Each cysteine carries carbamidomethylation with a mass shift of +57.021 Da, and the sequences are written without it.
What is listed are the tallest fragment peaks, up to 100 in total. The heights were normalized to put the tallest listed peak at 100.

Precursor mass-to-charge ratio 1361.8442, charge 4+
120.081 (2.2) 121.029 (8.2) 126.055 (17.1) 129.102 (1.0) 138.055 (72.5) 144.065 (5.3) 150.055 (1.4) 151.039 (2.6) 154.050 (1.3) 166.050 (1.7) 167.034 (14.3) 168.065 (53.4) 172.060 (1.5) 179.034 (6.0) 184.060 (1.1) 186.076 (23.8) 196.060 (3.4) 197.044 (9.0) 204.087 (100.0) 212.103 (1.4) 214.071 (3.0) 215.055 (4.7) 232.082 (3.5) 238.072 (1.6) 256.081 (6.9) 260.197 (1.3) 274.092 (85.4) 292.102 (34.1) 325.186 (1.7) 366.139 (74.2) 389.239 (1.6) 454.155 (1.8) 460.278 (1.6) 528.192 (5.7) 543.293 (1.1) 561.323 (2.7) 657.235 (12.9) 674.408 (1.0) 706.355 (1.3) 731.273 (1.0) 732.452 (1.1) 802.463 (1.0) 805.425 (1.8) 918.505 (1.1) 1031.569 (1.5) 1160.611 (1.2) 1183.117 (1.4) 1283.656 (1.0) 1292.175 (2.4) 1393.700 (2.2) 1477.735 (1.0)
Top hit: FAPNIYVLDYLN[Glycan:HexNAc5Hex6NeuAc3]ETQQLTAELK (highly likely, 90%)
Modified residues: an N-glycan of composition HexNAc5Hex6NeuAc3 on N12 | Theoretical neutral mass: 5443.3269 Da | Observed mass: 5443.348 Da | Residues whose order the peaks leave open: F1-A2, P3-I5, D9-N12, T14-Q15, L21-K22
Fragment annotation: 120.081: F immonium | 129.102: y1-H2O | 138.055: ox HexNAc fragment | 144.065: ox HexNAc fragment | 168.065: ox HexNAc-2H2O | 186.076: ox HexNAc-H2O | 204.087: ox HexNAc | 212.103: internal PN | 260.197: y2 | 274.092: ox NeuAc-H2O | 292.102: ox NeuAc | 325.186: internal PNI | 366.139: ox HexHexNAc | 389.239: y3 | 460.278: y4 | 528.192: ox Hex2HexNAc | 543.293: b5 | 561.323: y5 | 657.235: ox HexHexNAcNeuAc | 674.408: y6 | 706.355: b6 | 802.463: y7 | 805.425: b7 | 918.505: b8 | 1031.569: y9 | 1160.611: y10 | 1183.117: y20(2+) | 1292.175: Y0(2+) | 1393.700: Y1(2+)

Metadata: Species listed for the study: Homo sapiens and Mycobacterium tuberculosis H37Rv. Recorded for this sample: material: exhaled breath condensate; extract: total protein, trypsin digest. For digestion, trypsin was used. For these measurements the instrument was Q Exactive HF-X.